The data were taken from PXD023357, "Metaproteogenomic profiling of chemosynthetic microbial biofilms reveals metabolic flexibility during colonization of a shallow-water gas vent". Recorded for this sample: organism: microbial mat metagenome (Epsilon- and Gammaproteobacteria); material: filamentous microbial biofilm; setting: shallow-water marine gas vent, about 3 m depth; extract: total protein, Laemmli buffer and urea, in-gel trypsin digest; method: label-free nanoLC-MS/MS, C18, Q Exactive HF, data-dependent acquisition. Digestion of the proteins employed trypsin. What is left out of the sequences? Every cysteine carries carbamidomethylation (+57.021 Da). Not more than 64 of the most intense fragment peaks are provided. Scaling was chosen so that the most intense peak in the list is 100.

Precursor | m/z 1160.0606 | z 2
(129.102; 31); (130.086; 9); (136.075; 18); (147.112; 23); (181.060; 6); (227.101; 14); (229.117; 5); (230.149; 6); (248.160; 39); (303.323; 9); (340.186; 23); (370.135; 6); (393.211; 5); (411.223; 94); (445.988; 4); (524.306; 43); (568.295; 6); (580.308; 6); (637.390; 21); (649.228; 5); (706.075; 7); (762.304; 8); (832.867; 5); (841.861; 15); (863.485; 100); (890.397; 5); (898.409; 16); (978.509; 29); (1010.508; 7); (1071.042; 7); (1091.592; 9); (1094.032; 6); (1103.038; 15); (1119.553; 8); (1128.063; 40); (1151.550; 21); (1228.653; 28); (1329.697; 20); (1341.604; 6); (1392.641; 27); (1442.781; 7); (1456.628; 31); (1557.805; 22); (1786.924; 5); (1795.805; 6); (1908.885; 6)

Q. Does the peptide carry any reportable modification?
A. Yes - oxidation on M5.

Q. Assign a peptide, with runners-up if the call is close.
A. DGQSM[Oxidation]NLDLTHLDPEIIYTK
Confidence: 99%

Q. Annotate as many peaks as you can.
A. 147.11 -> y1; 248.16 -> y2; 411.22 -> y3; 524.31 -> y4; 637.39 -> y5; 863.49 -> y7; 978.51 -> y8; 1091.59 -> y9; 1228.65 -> y10; 1329.70 -> y11; 1442.78 -> y12; 1557.81 -> y13; 649.23 -> b6; 762.30 -> b7; 1341.60 -> b12; 1456.63 -> b13; 841.86 -> b15^2; 1795.81 -> b16; 898.41 -> b16^2; 1908.89 -> b17; 129.10 -> y1-H2O; 130.09 -> y1-NH3; 230.15 -> y2-H2O; 393.21 -> y3-H2O; 1094.03 -> y19-NH3^2; 370.14 -> b4-H2O; 832.87 -> b15-H2O^2; 1128.06 -> parent-CH4SO^2; 1151.55 -> parent-NH3^2; 227.10 -> internal PE; 229.12 -> internal LD; 340.19 -> internal PEI; 136.08 -> Y immonium

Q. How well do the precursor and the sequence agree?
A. We calculate m/z 1160.0623, so the error is -1.5 ppm.